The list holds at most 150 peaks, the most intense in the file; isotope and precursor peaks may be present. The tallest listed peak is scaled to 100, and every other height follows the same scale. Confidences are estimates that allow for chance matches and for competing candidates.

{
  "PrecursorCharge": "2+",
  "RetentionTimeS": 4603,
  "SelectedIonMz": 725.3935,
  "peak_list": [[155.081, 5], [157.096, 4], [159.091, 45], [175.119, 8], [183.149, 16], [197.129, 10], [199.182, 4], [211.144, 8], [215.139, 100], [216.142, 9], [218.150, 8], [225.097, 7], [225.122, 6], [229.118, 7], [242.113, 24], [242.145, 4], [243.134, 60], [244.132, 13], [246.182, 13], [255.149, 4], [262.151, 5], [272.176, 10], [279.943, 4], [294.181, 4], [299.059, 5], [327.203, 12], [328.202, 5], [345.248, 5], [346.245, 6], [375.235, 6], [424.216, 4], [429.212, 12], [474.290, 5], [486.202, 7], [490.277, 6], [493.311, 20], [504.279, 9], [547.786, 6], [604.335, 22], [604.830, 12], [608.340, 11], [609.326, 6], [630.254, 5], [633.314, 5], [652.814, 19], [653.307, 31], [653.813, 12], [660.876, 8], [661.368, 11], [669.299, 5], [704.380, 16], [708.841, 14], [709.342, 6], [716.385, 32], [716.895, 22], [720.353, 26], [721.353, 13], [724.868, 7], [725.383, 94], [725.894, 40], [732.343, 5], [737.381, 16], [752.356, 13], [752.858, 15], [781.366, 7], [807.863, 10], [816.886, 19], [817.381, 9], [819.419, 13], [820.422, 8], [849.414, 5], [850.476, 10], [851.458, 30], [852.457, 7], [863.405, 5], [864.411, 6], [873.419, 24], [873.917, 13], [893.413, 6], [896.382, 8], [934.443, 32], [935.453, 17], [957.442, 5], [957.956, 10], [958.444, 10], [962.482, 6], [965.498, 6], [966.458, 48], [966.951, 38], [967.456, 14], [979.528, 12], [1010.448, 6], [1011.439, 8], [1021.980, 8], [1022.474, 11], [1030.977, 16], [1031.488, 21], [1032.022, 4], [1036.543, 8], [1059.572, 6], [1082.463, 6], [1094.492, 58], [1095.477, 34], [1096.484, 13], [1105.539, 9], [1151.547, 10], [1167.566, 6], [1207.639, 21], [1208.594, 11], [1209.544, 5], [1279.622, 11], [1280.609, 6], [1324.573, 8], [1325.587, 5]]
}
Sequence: EIIDKFTEEVVK
Certainty: very high
Lower-ranked matches: none
Chemical formula: C66H108N14O22; Theoretical neutral mass: 1448.7763 Da; Mass error: -2.6 ppm; Matched intensity: 25%; Cleavages seen: 9 of 11; Measured neutral mass: 1448.772 Da
Fragment assignments: y2 at 246.182, y3 at 345.248, y4 at 474.290, y6 at 704.380, y7 at 851.458, y8 at 979.528, y8++ at 490.277, y9++ at 547.786, y10 at 1207.639, y10++ at 604.335, y11++ at 660.876, b2 at 243.134, b9 at 1105.539, b2-H2O at 225.122, a2 at 215.139, prec-H2O++ at 716.385, prec-NH3++ at 716.895, IDKF internal at 504.279, a2 iso1 at 216.142, y7 iso1 at 852.457
Probably co-isolated: IEWLESHQDADIEDFKAK, charge 3, m/z 725.34; its peaks: y2 at 218.150, y3 at 346.245, b3 at 429.212, y4 at 493.311, y5 at 608.340, y6 at 737.381, y8 at 965.498, b10 at 1209.544, y11 at 1279.622, b11 at 1324.573

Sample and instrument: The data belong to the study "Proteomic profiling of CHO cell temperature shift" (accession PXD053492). Species of origin: Cricetulus griseus. The protease here was trypsin. MS/MS on Orbitrap Eclipse, fragmentation by HCD.